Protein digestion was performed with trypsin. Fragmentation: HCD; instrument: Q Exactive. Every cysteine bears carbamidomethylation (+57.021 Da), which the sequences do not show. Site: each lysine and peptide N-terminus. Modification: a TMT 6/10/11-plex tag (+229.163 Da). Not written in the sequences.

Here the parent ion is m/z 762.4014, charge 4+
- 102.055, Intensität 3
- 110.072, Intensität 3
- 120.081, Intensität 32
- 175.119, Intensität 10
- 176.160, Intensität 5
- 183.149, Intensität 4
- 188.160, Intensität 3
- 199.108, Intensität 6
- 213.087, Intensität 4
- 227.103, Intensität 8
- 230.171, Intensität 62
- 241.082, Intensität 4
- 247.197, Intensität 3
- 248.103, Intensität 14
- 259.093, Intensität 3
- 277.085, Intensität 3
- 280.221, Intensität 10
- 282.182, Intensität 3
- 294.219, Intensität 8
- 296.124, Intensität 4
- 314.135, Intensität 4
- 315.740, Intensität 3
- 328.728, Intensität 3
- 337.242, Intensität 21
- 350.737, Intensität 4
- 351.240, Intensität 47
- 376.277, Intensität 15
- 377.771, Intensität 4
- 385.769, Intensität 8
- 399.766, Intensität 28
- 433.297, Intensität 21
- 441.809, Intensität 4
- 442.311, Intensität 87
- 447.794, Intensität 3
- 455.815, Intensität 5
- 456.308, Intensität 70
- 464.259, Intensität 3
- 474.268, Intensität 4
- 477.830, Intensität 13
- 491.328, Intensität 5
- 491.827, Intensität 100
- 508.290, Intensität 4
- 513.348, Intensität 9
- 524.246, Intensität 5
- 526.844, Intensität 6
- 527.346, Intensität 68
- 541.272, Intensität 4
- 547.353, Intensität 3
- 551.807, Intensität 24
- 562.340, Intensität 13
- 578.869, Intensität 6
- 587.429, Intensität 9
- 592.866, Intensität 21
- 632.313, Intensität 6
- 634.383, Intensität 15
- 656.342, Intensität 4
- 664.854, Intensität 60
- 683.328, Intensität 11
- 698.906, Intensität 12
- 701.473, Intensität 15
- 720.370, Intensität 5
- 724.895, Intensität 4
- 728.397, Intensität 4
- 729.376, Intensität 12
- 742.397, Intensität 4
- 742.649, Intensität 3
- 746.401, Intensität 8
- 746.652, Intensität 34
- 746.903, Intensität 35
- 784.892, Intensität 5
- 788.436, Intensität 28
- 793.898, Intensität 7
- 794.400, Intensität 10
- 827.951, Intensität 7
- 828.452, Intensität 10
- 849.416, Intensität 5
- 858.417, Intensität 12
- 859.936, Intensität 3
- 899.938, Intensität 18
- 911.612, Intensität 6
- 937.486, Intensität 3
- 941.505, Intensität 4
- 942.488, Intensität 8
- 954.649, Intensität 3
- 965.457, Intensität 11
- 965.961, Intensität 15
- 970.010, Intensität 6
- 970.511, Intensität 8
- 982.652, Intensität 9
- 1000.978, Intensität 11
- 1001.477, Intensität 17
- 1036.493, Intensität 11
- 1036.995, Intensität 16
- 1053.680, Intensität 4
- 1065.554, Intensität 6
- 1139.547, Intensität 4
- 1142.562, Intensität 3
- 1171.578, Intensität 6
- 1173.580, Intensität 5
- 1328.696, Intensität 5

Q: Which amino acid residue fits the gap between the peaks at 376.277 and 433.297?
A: The gap equals 57.020 and corresponds to glycine (G), which has a residue mass of 57.021.

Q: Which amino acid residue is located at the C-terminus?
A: Lysine, K.

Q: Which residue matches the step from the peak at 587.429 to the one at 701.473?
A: The spacing of 114.044 matches asparagine (N), whose residue mass is 114.043.

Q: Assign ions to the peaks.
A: 376.28 -> y1 +K, 433.30 -> y2 +G, 562.34 -> y3 +E, 788.44 -> y5 +PE, 508.29 -> y7++ +AR, 551.81 -> y8++ +S, 1328.70 -> y10 +PE, 664.85 -> y10++, 729.38 -> y11++ +E, 793.90 -> y12++ +E, 858.42 -> y13++ +E, 587.43 -> b1 +K, 294.22 -> b1++, 701.47 -> b2 +N, 351.24 -> b2++, 399.77 -> b3++ +P, 911.61 -> b4 +L, 456.31 -> b4++, 982.65 -> b5 +A, 491.83 -> b5++, 1053.68 -> b6 +A, 527.35 -> b6++, 592.87 -> b7++ +M, 464.26 -> y6-NH3++, 656.34 -> y10-NH3++, 720.37 -> y11-H2O++, 784.89 -> y12-H2O++, 849.42 -> y13-H2O++, 447.79 -> b4-NH3++, 954.65 -> a5, 746.40 -> parent-CH4SO++++, 199.11 -> int EP-CO, 227.10 -> int EP, 241.08 -> int EE-H2O, 259.09 -> int EE, 277.09 -> int M[Oxidation]E, 282.18 -> int PLA, 296.12 -> int PES-H2O, 314.14 -> int PES, 541.27 -> int PESAR, 102.06 -> immonium E, 230.17 -> intact tag, 794.40 -> y12++ 13C

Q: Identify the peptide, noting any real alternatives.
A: KNPLAAMM[Oxidation]EEEPESARPEEGK
Certainty: fairly confident, 95%